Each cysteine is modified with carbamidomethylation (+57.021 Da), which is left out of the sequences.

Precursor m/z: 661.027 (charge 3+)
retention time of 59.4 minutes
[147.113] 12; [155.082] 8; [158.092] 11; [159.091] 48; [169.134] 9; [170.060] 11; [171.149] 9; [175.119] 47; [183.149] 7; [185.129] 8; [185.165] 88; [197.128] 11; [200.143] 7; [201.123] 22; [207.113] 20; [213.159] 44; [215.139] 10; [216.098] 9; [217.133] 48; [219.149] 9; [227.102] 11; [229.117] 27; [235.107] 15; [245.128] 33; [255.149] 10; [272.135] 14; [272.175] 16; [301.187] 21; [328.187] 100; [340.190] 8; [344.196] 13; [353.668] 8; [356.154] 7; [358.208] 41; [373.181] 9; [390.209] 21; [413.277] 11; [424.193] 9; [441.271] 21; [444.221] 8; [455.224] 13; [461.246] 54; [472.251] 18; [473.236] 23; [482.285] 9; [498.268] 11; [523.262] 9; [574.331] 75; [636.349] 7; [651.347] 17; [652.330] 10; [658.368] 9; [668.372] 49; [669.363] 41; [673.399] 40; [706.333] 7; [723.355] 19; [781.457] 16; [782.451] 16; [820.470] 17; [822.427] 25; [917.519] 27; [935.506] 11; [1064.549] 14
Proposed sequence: WLNTHAVIEPFVIATNR 0.99
Molecular formula: C92H141N25O24 | Peptide ends: one end was not made by the enzyme | Order not shown by the fragments: W1-A6, T15-N16
Explained peaks:
- y1-17, 158.09
- immonium W, 159.09
- y1, 175.12
- y2-17, 272.14
- a2, 272.18
- int(PFV), 344.20
- b6-17^2+, 353.67
- y3-17, 373.18
- y3, 390.21
- int(NTHA), 424.19
- y4-17, 444.22
- y4, 461.25
- int(EPFV), 473.24
- y5, 574.33
- y6, 673.40
- b6-17, 706.33
- b6, 723.36
- y7, 820.47
- b7, 822.43
- y8, 917.52
- b8, 935.51
- b9, 1064.55

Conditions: The protein sample was treated with trypsin for digestion. Fragmentation by HCD.